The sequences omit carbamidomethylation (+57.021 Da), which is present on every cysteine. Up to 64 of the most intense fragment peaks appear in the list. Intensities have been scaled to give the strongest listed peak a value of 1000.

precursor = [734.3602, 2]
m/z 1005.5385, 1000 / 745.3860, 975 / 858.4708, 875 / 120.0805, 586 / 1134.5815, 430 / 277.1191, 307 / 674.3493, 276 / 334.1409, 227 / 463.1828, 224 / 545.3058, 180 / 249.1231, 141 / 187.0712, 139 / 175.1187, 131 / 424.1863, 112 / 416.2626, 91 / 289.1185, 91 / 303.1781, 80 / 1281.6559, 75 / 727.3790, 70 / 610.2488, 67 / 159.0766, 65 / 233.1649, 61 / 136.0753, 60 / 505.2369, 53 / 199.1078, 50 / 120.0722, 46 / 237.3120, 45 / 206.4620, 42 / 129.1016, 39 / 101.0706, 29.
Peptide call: DAFEFLAEEIQR
Probability: 0.99
Mods: none
Elemental formula: C66H98N16O22
Share of listed intensity explained: 93%
Protein: Uncharacterized protein (TGME49_266435, S8G7E2)
Location: 324-335
Protein's organism: Toxoplasma gondii
Precursor neutral mass: 1466.706 Da
Order not shown by the fragments: D1-A2
Explained peaks: 175.1187: y1 | 303.1781: y2 | 416.2626: y3 | 545.3058: y4 | 674.3493: y5 | 745.3860: y6 | 858.4708: y7 | 1005.5385: y8 | 1134.5815: y9 | 1281.6559: y10 | 187.0712: b2 | 334.1409: b3 | 463.1828: b4 | 610.2488: b5 | 727.3790: y6-H2O | 159.0766: a2 | 249.1231: internal-FE-CO | 277.1191: internal-FE | 424.1863: internal-FEF | 101.0706: Q immonium | 120.0805: F immonium

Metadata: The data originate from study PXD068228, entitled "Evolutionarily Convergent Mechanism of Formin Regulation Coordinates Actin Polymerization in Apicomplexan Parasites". Biological source: Toxoplasma gondii ME49. The study asks how formin 1 (FRM1) in Toxoplasma gondii is positioned at the parasite apex and regulated during the switch from intracellular replication to motility. Proteins bound to beads, likely co-purifying with FRM1, were identified by mass spectrometry; this revealed a complex with a protein methyltransferase. Recorded for this sample: strain: ME49; extract: in-gel tryptic digest. Digestion protease: trypsin. Instrument for these spectra: Orbitrap Eclipse.